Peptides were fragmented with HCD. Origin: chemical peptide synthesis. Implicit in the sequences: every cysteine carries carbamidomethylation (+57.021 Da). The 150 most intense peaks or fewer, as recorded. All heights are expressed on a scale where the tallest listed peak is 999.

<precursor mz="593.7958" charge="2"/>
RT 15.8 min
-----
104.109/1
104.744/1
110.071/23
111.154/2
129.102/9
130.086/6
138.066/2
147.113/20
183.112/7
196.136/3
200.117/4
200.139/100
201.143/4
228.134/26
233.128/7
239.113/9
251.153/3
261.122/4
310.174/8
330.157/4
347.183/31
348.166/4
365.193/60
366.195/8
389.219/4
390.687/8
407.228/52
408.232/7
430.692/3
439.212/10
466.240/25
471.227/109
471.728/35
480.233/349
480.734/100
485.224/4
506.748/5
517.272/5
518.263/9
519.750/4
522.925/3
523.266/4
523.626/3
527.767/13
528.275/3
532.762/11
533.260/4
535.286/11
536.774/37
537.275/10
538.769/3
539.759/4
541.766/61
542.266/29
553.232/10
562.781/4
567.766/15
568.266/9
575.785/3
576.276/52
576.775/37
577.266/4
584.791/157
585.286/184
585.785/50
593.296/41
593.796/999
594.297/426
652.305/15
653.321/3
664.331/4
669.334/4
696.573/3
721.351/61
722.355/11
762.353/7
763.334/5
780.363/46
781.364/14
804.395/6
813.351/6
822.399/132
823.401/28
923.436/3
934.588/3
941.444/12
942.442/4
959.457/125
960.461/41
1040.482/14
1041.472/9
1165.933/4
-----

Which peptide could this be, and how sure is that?
NIHTGEQPYK
Confidence: confident, 99%
Runners-up: n/a

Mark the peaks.
110.071 (imm H), 129.102 (y1-H2O), 130.086 (y1-NH3), 147.113 (y1), 200.139 (a2), 201.143 (a2 M+1), 228.134 (b2), 233.128 (internal PY-CO), 239.113 (internal HT), 261.122 (internal PY), 310.174 (y2), 347.183 (b3-H2O), 348.166 (b3-NH3), 365.193 (b3), 366.195 (b3 M+1), 389.219 (y3-H2O), 390.687 (b7(2+)), 407.228 (y3), 408.232 (y3 M+1), 439.212 (b8(2+)), 466.240 (b4), 471.227 (y8-H2O(2+)), 471.728 (y8-H2O(2+) M+1), 480.233 (y8(2+)), 480.734 (y8(2+) M+1), 518.263 (y4-NH3), 523.266 (b5), 527.767 (y9-H2O(2+)), 535.286 (y4), 536.774 (y9(2+)), 537.275 (y9(2+) M+1), 584.791 (parent-H2O(2+)), 585.286 (parent-NH3(2+)), 585.785 (parent-NH3(2+) M+1), 593.796 (parent(2+)), 594.297 (parent(2+) M+1), 652.305 (b6), 664.331 (y5), 721.351 (y6), 722.355 (y6 M+1), 762.353 (b7-H2O), 763.334 (b7-NH3), 780.363 (b7), 781.364 (b7 M+1), 804.395 (y7-H2O), 822.399 (y7), 823.401 (y7 M+1), 941.444 (y8-H2O), 942.442 (y8-H2O M+1), 959.457 (y8), 960.461 (y8 M+1), 1040.482 (b9)

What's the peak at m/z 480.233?
The signal at m/z 480.233 corresponds to y8(2+), namely the last 8 residues (HTGEQPYK), charge 2+.

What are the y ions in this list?
y1, y2, y3, y4, y5, y6, y7, y8 and y9.

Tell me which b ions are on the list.
b2, b3, b4, b5, b6, b7, b8 and b9.